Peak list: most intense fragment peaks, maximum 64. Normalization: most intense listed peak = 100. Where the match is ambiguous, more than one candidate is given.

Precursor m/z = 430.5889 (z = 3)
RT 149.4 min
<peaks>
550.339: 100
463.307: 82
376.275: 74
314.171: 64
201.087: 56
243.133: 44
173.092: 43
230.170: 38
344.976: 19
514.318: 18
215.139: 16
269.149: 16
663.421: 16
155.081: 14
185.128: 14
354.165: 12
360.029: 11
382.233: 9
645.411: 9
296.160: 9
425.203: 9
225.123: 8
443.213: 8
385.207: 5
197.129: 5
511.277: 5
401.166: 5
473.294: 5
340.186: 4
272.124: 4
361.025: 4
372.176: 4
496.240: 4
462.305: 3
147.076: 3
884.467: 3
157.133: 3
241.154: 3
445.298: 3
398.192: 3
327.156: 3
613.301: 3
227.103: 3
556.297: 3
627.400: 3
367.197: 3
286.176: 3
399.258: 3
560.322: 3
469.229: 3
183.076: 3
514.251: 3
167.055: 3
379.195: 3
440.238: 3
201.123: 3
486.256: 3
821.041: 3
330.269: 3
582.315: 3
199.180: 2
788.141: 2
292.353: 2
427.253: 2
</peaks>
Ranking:
- AELEALLSSK[+229.1629]	high, 99%
Mods: a TMT 6/10/11-plex tag on K10 | Chemical formula: C54[13C]4H101N12[15N]O19 | Calculated monoisotopic mass: 1288.7441 Da | Share of listed intensity explained: 77% | Bonds covered: 8 of 9 | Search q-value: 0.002 | Species: Homo sapiens
What each peak is:
<peaks>
550.339: 100 = y3
463.307: 82 = y2
376.275: 74 = y1
314.171: 64 = b3
201.087: 56 = b2
243.133: 44 = int. EL
173.092: 43 = a2
230.170: 38 = intact tag
344.976: 19 = ?
514.318: 18 = ?
215.139: 16 = int. EL-28
269.149: 16 = ?
663.421: 16 = y4
155.081: 14 = ?
185.128: 14 = int. AL
354.165: 12 = int. ELE-18
360.029: 11 = ?
382.233: 9 = ?
645.411: 9 = y4-18
296.160: 9 = b3-18
425.203: 9 = b4-18
225.123: 8 = int. EL-18
443.213: 8 = b4
385.207: 5 = ?
197.129: 5 = ?
511.277: 5 = ?
401.166: 5 = ?
473.294: 5 = ?
340.186: 4 = ?
272.124: 4 = ?
361.025: 4 = ?
372.176: 4 = int. ELE
496.240: 4 = b5-18
462.305: 3 = ?
147.076: 3 = ?
884.467: 3 = ?
157.133: 3 = int. AL-28
241.154: 3 = ?
445.298: 3 = y2-18
398.192: 3 = ?
327.156: 3 = ?
613.301: 3 = ?
227.103: 3 = ?
556.297: 3 = ?
627.400: 3 = ?
367.197: 3 = ?
286.176: 3 = a3
399.258: 3 = ?
560.322: 3 = ?
469.229: 3 = ?
183.076: 3 = b2-18
514.251: 3 = b5
167.055: 3 = ?
379.195: 3 = ?
440.238: 3 = ?
201.123: 3 = int. LS
486.256: 3 = a5
821.041: 3 = ?
330.269: 3 = ?
582.315: 3 = ?
199.180: 2 = ?
788.141: 2 = ?
292.353: 2 = ?
427.253: 2 = int. LEAL
</peaks>

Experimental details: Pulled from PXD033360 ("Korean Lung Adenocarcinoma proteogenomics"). Taxonomy: Homo sapiens. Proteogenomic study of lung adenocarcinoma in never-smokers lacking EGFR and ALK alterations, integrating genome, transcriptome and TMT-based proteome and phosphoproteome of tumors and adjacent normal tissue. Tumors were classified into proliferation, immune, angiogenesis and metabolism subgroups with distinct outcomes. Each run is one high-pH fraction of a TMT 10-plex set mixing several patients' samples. Sample details: material: lung tissue; clinical group: never-smoker lung adenocarcinoma without EGFR or ALK alteration; extract: tryptic peptides, high-pH reversed-phase fraction, global proteome; fraction: 7. Enzyme used for proteolysis: trypsin. Tandem mass spectra were obtained on Q Exactive by means of HCD fragmentation.